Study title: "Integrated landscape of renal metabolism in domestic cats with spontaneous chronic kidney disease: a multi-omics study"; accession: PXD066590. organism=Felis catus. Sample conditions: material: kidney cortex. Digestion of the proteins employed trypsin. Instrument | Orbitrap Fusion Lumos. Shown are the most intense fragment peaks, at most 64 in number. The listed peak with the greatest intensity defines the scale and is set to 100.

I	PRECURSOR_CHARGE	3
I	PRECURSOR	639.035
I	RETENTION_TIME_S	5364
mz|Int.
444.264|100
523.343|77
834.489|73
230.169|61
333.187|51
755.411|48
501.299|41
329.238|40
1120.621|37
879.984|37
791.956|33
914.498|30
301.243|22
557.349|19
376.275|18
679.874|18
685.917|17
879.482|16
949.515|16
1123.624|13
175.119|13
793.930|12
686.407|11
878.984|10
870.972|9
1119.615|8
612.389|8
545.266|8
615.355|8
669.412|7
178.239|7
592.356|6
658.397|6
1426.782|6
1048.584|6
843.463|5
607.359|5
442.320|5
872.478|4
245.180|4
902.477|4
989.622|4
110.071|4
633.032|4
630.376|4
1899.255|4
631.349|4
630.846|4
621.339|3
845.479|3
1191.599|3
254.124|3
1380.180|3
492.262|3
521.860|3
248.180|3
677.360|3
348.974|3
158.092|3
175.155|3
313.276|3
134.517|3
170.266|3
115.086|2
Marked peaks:
* 158.092 = y1-NH3
* 175.119 = y1
* 230.169 = tag ion
* 301.243 = a1
* 329.238 = b1
* 333.187 = y3
* 442.320 = b2
* 501.299 = y7^2
* 545.266 = y5
* 557.349 = b3
* 615.355 = y9^2
* 633.032 = p-H2O^3
* 669.412 = int(DVK[TMT6plex]P)
* 679.874 = y10^2
* 685.917 = b8^2
* 791.956 = b10^2
* 793.930 = y12^2
* 914.498 = b6
Ranked matches:
1. [TMT6plex]-VIDELDVK[TMT6plex]PDGTR, very strong, 99%
Molecular formula: C78[13C]8H145N19[15N]2O27
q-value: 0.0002
Species: Felis catus
Residues whose order the peaks leave open: L5-D6, V7-K8, P9-D10, G11-T12